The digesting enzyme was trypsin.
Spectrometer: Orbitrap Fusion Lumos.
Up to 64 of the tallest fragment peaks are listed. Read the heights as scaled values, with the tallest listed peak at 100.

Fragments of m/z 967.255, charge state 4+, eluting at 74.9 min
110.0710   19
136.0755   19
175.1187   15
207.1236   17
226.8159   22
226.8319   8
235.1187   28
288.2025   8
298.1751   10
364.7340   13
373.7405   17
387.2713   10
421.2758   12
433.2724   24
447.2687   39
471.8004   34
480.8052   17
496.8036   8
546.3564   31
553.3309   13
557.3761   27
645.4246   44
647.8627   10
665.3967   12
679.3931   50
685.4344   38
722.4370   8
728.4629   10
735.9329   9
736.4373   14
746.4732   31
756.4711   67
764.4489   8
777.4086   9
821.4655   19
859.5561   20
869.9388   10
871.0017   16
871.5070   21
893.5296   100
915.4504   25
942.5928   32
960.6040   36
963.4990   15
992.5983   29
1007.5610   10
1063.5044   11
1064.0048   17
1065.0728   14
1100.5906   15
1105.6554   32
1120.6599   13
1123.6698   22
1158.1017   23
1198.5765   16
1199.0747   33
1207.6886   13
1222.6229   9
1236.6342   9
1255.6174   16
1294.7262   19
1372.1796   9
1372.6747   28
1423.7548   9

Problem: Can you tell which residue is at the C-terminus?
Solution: Arginine, R.

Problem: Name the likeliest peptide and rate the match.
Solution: (tmtpro)-QIVTLTYPHIGNVGTNDADEESSQVHAQGLVIR 0.99

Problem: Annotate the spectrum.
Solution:
110.0710  immonium H
136.0755  immonium Y
175.1187  y1
207.1236  internal-PH-CO
235.1187  internal-PH
288.2025  y2
387.2713  y3
433.2724  b1
447.2687  y8^2
496.8036  y9^2
546.3564  b2
557.3761  y5
645.4246  b3
647.8627  y12^2
679.3931  b9^2
685.4344  y6
728.4629  b4-H2O
735.9329  b10^2
736.4373  b10^2 iso1
746.4732  b4
756.4711  y7
764.4489  b11^2
821.4655  b12^2
859.5561  b5
869.9388  y16^2
871.0017  b13^2
871.5070  b13^2 iso1
893.5296  y8
942.5928  b6-H2O
960.6040  b6
992.5983  y9
1063.5044  y20^2
1064.0048  y20^2 iso1
1105.6554  b7-H2O
1120.6599  y10
1123.6698  b7
1198.5765  y23^2
1199.0747  y23^2 iso1
1207.6886  y11
1294.7262  y12
1372.1796  y26^2
1372.6747  y26^2 iso1
1423.7548  y13

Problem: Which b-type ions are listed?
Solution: b1, b2, b3, b4, b5, b6, b7, b9, b10, b11, b12 and b13.

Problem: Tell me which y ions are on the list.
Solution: y1, y2, y3, y5, y6, y7, y8, y9, y10, y11, y12, y13, y16, y20, y23 and y26.

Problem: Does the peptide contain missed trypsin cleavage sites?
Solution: Missed cleavages: none.

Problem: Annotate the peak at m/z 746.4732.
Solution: That peak, m/z 746.4732, is b4: the first 4 residues (QIVT), charge 1+.